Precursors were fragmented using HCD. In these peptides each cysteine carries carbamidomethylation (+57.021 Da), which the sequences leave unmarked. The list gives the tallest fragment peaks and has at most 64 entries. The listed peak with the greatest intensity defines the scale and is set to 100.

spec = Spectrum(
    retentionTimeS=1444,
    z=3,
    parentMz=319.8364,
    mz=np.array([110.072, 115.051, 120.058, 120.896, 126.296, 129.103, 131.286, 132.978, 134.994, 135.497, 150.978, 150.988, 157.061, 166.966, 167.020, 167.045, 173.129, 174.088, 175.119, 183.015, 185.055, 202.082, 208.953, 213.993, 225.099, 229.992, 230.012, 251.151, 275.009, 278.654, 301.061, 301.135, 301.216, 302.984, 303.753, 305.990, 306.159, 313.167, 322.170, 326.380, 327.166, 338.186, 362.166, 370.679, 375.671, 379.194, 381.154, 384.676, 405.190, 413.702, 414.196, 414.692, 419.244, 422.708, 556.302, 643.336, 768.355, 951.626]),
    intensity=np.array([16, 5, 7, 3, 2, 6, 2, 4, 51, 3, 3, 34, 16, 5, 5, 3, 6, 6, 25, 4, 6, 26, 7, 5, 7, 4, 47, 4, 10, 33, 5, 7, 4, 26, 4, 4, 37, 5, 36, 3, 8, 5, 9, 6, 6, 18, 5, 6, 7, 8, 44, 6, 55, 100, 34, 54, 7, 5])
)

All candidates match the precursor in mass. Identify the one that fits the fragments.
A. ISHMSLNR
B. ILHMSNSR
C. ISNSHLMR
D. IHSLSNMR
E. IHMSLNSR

Best fit: C
b and y ions matched: 4 for A, 2 for B, 9 for C, 5 for D and 3 for E.

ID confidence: 99%
Annotated peaks: y1 (175.119), y2 (306.159), y3 (419.244), y4 (556.302), y4²⁺ (278.654), y5 (643.336), y5²⁺ (322.170), y6²⁺ (379.194), y7²⁺ (422.708), y5-H2O²⁺ (313.167), y6-NH3²⁺ (370.679), y7-H2O²⁺ (413.702), y7-NH3²⁺ (414.196), a2 (173.129), SN-CO internal (174.088), SN internal (202.082), SH internal (225.099), HL internal (251.151), imm. H (110.072)